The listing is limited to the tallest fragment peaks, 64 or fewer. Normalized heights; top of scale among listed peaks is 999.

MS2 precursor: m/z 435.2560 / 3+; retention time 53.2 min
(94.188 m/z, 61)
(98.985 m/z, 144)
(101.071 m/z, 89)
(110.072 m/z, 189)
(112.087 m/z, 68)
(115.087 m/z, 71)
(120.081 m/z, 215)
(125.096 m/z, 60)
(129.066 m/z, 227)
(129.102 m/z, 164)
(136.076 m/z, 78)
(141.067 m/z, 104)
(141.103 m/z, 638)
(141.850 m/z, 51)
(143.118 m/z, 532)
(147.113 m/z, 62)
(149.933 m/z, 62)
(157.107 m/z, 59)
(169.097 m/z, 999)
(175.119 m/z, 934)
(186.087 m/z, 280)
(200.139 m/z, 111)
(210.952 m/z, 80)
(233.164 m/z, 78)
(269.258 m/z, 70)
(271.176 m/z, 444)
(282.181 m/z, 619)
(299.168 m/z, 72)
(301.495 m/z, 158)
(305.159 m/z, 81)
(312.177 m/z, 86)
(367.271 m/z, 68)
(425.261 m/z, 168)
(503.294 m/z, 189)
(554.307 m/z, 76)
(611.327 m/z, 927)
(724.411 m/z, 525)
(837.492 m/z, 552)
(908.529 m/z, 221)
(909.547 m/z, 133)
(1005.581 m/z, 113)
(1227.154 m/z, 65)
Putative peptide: AGGIPALLGELHR, near certain, 99%
Mods: none
Elemental formula: C58H98N18O16
Theoretical neutral mass: 1302.7408 Da
Mass error: +4.1 ppm
Explained intensity: 75%
Bond coverage: 11 of 12
Protein: Dihydroxy-acid dehydratase (ilvD, A0ABY6I9G1)
Protein positions: 334-346
Organism: Streptomyces peucetius
Order not fixed by the main ion series: A1-G2
Identified fragments:
a2	101.071
H immonium	110.072
R-NH3 immonium	112.087
b2	129.066
internal-PA-CO	141.103
y1-H2O	157.107
internal-PA	169.097
y1	175.119
b3	186.087
a4	271.176
internal-IPA	282.181
b4	299.168
y2	312.177
y3	425.261
y9++	503.294
y4	554.307
y5	611.327
y6	724.411
y7	837.492
y8	908.529
y9	1005.581

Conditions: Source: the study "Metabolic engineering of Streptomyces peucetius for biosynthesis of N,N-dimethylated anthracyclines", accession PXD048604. The sample analysed here came from Streptomyces peucetius subsp. caesius. Digestion protease: trypsin. Mass spectrometer: Q Exactive HF. Fragmentation method: HCD.